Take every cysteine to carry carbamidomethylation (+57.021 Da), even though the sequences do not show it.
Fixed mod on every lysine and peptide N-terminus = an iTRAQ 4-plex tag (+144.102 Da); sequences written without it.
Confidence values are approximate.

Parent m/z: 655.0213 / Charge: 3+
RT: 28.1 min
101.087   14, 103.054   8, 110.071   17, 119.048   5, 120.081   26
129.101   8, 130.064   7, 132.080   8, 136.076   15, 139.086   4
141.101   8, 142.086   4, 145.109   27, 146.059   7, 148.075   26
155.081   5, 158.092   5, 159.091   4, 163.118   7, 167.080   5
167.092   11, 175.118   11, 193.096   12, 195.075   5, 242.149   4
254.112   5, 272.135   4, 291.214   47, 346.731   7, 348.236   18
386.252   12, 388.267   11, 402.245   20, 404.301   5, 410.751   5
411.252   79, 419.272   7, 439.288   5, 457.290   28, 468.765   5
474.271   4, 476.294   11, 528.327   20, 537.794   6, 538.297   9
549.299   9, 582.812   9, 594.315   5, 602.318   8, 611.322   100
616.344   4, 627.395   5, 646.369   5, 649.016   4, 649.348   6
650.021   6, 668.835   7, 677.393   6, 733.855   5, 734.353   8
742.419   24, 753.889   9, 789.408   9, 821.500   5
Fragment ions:
145.109,whole tag
155.081,int. GP
242.149,int. AAV
386.252,b2
402.245,y4-H2O²⁺
411.252,y4²⁺
457.290,b3
468.765,y5²⁺
528.327,b4
549.299,y3
582.812,y7²⁺
602.318,y8-H2O²⁺
611.322,y8²⁺
627.395,b5
649.016,precursor-H2O³⁺
649.348,precursor-NH3³⁺
668.835,y9²⁺
742.419,b6
753.889,y11²⁺
789.408,y12²⁺
821.500,y4
Best match: LQAAVDGPMDKKEE
Reliability: very high, 99%
Calculated monoisotopic mass: 1962.0457 Da
Precursor mass error: -1.9 ppm
Share of listed intensity explained: 50%
Neutral mass: 1962.042 Da

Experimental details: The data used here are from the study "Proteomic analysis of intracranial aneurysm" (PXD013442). The analysed material came from Homo sapiens. Experimental condition: material: brain vessel tissue; groups in itraq mix: control and three intracranial aneurysm subgroups (pooled). Protease used: trypsin. The mass spectrometer used was LTQ Orbitrap, with HCD as the fragmentation method.